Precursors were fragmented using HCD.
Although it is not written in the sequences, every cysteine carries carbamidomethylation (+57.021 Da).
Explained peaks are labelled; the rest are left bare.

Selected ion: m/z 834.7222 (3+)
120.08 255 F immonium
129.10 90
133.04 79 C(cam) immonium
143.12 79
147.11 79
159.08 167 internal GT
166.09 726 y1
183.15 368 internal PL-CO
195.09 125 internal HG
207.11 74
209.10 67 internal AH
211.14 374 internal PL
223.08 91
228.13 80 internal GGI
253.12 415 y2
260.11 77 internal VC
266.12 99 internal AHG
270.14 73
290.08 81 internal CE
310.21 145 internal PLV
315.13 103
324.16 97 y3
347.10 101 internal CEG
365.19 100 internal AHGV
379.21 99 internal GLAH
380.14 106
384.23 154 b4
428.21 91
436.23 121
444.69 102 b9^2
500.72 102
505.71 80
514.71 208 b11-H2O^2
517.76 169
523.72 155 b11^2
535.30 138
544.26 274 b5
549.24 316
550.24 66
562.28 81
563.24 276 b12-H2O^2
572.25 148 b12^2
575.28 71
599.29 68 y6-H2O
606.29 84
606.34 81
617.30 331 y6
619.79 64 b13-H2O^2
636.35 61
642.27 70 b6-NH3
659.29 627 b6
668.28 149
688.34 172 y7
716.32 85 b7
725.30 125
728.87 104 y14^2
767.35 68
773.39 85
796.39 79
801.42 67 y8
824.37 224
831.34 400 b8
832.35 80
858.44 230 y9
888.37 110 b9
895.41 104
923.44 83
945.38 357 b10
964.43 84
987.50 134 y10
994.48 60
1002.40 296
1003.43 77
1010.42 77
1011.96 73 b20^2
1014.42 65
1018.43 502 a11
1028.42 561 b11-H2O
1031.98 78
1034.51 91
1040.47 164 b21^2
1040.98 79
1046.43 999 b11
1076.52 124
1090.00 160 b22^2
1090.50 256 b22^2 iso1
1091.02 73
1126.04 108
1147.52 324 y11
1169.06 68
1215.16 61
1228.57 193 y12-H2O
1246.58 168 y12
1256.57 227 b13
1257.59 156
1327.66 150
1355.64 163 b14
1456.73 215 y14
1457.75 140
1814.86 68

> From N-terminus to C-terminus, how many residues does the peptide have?
Peptide length = 25 residues.

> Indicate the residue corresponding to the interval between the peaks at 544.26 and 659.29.
Delta = 115.03; match: asparagine (N) with deamidation (residue mass 115.03).

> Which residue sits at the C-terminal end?
Phenylalanine, symbol F.

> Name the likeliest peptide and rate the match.
RGGICN[Deamidated]GDGGTPLVCEGLAHGVASF (0.99)

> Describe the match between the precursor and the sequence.
Calculated m/z: 834.7215; error: +0.8 ppm.

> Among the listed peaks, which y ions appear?
y1, y2, y3, y6, y7, y8, y9, y10, y11, y12 and y14.

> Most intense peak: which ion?
The identity of the m/z 1046.43 peak is b11: the first 11 residues (RGGICNGDGGT), charge 1+.